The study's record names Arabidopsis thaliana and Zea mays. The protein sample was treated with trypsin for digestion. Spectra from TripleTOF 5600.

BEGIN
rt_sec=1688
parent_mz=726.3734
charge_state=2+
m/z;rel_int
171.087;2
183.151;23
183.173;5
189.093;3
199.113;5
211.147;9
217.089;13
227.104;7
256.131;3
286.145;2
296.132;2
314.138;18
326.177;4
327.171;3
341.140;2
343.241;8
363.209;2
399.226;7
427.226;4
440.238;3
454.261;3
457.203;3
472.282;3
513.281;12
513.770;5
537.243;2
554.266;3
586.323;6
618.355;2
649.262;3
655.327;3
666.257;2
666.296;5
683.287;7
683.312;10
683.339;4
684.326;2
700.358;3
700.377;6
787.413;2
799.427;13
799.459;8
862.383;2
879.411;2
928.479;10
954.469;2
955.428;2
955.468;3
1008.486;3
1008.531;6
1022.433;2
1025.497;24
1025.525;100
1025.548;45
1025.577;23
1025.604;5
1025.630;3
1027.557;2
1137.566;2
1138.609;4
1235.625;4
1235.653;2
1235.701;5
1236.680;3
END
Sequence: SEPIPEVNNEPVK
Est. probability: 0.99
Molecular formula: C63H102N16O23 | Calculated monoisotopic mass: 1450.7304 Da | Matched intensity: 60% | Bond coverage: 9 of 12
Annotation:
343.241 y3
472.282 y4
586.323 y5
700.358 y6
799.427 y7
928.479 y8
1025.525 y9
513.281 y9²⁺
1138.609 y10
1235.653 y11
618.355 y11²⁺
217.089 b2
314.138 b3
427.226 b4
454.261 y4-H2O
683.339 y6-NH3
1008.486 y9-NH3
296.132 b3-H2O
189.093 a2
286.145 a3
399.226 a4
183.151 internal PI-CO
199.113 internal EP-CO
211.147 internal PI
227.104 internal EP
326.177 internal PEV
457.203 internal EVNN
554.266 internal PEVNN
683.312 internal PEVNNE
684.326 internal PEVNNE M+1